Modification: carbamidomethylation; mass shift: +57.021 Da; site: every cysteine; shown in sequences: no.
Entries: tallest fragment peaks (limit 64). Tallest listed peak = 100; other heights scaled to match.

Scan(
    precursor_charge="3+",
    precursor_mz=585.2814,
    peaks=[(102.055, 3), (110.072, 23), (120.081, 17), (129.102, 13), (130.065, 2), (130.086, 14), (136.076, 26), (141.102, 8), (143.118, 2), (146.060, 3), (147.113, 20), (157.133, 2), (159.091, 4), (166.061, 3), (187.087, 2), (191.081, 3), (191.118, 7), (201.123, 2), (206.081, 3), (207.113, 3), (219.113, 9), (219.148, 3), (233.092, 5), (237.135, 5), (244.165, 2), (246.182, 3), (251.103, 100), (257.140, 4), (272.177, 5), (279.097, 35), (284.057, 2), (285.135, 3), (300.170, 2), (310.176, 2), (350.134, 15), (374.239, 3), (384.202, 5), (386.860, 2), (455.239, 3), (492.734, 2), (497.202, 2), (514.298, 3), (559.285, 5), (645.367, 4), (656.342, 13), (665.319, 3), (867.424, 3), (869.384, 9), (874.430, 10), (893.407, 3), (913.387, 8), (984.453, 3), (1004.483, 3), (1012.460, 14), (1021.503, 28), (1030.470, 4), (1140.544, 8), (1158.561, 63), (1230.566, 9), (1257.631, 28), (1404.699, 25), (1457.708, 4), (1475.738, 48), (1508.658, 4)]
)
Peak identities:
* 147.11 = y1 +K
* 246.18 = y2 +V
* 374.24 = y4 +GA
* 645.37 = y6 +RD
* 874.43 = y8 +ND
* 1021.50 = y9 +F
* 1158.56 = y10 +H
* 1257.63 = y11 +V
* 1404.70 = y12 +F
* 1475.74 = y13 +A
* 279.10 = b2 +DY
* 350.13 = b3 +A
* 497.20 = b4 +F
* 1508.66 = b13
* 129.10 = y1-H2O
* 130.09 = y1-NH3
* 1004.48 = y9-NH3
* 1140.54 = y10-H2O
* 251.10 = a2
* 191.12 = internal AF-CO
* 219.11 = internal AF
* 237.14 = internal VH
* 257.14 = internal HF-CO
* 285.14 = internal HF
* 384.20 = internal FVH
* 455.24 = internal AFVH
* 110.07 = H immonium
* 120.08 = F immonium
* 136.08 = Y immonium
Peptide: DYAFVHFNDRDGAVK, probability 0.99
Molecular formula: C79H112N22O24; Explained intensity: 78%; Cleavages seen: 10 of 14; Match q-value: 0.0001; Protein: Heterogeneous nuclear ribonucleoprotein Q (syncrip, Q6NUZ3); Residues: 372-386; Residues the ladder does not order: D1-Y2, N8-D9, R10-D11, G12-A13

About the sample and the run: Source organism: Danio rerio. Proteins were subjected to digestion with trypsin. The mass spectrometer was Q Exactive. Fragments with a clear isotope pattern were recalculated as singly charged ions.